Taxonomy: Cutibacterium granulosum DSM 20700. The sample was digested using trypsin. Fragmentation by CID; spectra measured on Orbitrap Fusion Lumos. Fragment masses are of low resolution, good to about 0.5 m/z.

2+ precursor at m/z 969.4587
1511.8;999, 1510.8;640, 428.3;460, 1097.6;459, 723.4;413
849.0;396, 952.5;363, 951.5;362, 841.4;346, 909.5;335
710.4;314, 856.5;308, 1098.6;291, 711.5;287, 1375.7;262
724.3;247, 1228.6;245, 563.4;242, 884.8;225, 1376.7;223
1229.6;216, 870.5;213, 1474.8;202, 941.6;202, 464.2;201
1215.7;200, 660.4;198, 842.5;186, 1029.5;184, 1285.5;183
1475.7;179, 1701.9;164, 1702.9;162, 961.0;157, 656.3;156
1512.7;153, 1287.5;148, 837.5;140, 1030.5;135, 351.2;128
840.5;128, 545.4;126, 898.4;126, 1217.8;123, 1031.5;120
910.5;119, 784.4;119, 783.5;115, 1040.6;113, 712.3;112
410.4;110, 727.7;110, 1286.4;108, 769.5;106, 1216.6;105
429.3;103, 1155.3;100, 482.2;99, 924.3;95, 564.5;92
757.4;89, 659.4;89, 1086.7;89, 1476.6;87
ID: VHNIVFMGMGEPMANYK - firm, 99%
Modifications: none
Intensity explained: 45%
Protein's organism: Cutibacterium granulosum
Measured neutral mass: 1936.903 Da
Peak identities: 351.2 b3, 464.2 b4, 545.4 b5-18, 563.4 b5, 564.5 b5 isotope, 710.4 b6, 723.4 y6, 724.3 y6 isotope, 841.4 b7, 842.5 b7 isotope, 898.4 b8, 909.5 y8, 910.5 y8 isotope, 1029.5 b9, 1030.5 b9 isotope, 1040.6 y9, 1086.7 b10, 1097.6 y10, 1098.6 y10 isotope, 1215.7 b11, 1216.6 b11 isotope, 1228.6 y11, 1229.6 y11 isotope, 1375.7 y12, 1376.7 y12 isotope, 1474.8 y13, 1475.7 y13 isotope, 1701.9 y15, 1702.9 y15 isotope